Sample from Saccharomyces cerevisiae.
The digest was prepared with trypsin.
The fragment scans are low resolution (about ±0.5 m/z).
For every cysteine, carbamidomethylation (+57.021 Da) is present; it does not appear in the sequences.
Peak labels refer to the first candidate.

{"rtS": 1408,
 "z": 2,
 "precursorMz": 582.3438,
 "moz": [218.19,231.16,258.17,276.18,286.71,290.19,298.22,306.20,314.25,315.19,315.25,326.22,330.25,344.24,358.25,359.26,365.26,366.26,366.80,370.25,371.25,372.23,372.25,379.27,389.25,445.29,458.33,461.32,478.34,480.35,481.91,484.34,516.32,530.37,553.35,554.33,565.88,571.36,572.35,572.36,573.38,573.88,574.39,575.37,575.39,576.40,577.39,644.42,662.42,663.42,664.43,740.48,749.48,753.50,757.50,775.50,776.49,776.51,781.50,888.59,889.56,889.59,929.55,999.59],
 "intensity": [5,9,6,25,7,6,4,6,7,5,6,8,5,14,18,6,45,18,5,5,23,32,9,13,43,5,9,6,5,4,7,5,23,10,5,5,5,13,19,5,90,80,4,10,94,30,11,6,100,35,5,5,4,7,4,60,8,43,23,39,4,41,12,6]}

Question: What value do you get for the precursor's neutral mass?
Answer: 1162.673 Da, where the mass equals 2 times (m/z − 1.00728).

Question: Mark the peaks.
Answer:
m/z 218.19: y2
m/z 258.17: b2-H2O
m/z 276.18: b2
m/z 365.26: y3
m/z 371.25: b3-H2O
m/z 372.23: b3-NH3
m/z 379.27: y7-H2O^2
m/z 389.25: b3
m/z 461.32: y4-NH3
m/z 478.34: y4
m/z 484.34: b4-H2O
m/z 571.36: b5-H2O
m/z 572.35: b5-NH3
m/z 573.38: precursor-H2O^2
m/z 575.39: y5
m/z 576.40: y5 iso1
m/z 644.42: y6-H2O
m/z 662.42: y6
m/z 663.42: y6 iso1
m/z 757.50: y7-H2O
m/z 775.50: y7
m/z 776.49: y7 iso1
m/z 781.50: b7-H2O
m/z 888.59: y8
m/z 889.56: y8 iso1
m/z 929.55: b8-NH3
m/z 999.59: b9-H2O

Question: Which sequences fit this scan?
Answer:
1. QFLLSPIFAK	high, 99%

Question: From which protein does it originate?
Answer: SAGA complex/NuA4 acetyltransferase complex subunit TRA1 (TRA1, P38811), residues 1331 to 1340.

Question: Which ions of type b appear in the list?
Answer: b2 and b3.